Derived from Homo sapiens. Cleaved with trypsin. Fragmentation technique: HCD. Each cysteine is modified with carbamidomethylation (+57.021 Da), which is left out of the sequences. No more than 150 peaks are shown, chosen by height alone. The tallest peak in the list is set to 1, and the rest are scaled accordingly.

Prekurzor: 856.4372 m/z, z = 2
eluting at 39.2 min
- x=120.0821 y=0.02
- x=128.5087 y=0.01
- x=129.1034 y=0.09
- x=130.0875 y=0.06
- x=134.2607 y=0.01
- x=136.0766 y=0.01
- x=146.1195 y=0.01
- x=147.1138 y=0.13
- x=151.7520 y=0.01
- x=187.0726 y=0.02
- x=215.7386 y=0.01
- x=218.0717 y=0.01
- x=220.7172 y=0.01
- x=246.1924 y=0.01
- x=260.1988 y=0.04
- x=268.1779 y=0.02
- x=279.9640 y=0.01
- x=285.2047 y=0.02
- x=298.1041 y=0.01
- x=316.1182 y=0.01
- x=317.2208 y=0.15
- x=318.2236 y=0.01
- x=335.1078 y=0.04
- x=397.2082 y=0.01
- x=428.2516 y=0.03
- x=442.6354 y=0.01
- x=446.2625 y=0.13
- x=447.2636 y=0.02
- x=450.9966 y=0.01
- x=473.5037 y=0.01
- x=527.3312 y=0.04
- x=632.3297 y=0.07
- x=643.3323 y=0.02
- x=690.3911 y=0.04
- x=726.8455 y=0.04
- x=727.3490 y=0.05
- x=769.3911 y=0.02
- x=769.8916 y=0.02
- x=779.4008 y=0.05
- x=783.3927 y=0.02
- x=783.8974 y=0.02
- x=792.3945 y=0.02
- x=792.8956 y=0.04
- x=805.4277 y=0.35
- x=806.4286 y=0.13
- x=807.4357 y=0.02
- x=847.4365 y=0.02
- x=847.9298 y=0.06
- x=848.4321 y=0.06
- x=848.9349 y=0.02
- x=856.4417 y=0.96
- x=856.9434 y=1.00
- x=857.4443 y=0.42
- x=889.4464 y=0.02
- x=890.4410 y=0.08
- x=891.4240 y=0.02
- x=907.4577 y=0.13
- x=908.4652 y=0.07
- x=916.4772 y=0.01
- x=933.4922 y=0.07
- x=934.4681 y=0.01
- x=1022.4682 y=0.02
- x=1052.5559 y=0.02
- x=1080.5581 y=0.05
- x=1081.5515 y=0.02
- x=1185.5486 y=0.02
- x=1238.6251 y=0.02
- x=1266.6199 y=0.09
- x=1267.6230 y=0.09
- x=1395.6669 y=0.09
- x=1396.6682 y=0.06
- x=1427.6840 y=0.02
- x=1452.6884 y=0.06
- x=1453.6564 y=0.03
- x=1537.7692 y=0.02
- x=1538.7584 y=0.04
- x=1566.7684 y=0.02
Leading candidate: KREIYDQFGEEGLK
ID confidence: 99%
PTMs: none | Chemical formula: C76H118N20O25 | Calculated mass: 1710.8577 Da | From protein: DnaJ homolog subfamily B member 4 (DNAJB4, Q9UDY4) | Protein's organism: Homo sapiens | Precursor neutral mass: 1710.860 Da | Order not fixed by the main ion series: E3-I4, G9-E10
Annotation:
Imm-F	120.0821
y1-H2O	129.1034
y1-NH3	130.0875
Imm-Y	136.0766
y1	147.1138
internal GE	187.0726
y2	260.1988
b2-NH3	268.1779
b2	285.2047
internal GEE-H2O	298.1041
internal GEE	316.1182
y3	317.2208
y3 M+1	318.2236
y4-H2O	428.2516
y4	446.2625
y4 M+1	447.2636
b4	527.3312
y6	632.3297
b5	690.3911
b12++	726.8455
b12++ M+1	727.3490
y7	779.4008
b13++	783.3927
b13++ M+1	783.8974
y13++	792.3945
b6	805.4277
b6 M+1	806.4286
b6 M+2	807.4357
p-H2O++	847.4365
p-NH3++	847.9298
p-NH3++ M+1	848.4321
p-NH3++ M+2	848.9349
p++	856.4417
p++ M+1	856.9434
p++ M+2	857.4443
y8-H2O	889.4464
y8-NH3	890.4410
y8	907.4577
y8 M+1	908.4652
b7	933.4922
a8	1052.5559
b8	1080.5581
y10	1185.5486
a10	1238.6251
b10	1266.6199
b10 M+1	1267.6230
b11	1395.6669
b11 M+1	1396.6682
y12	1427.6840
b12	1452.6884
y13-NH3	1566.7684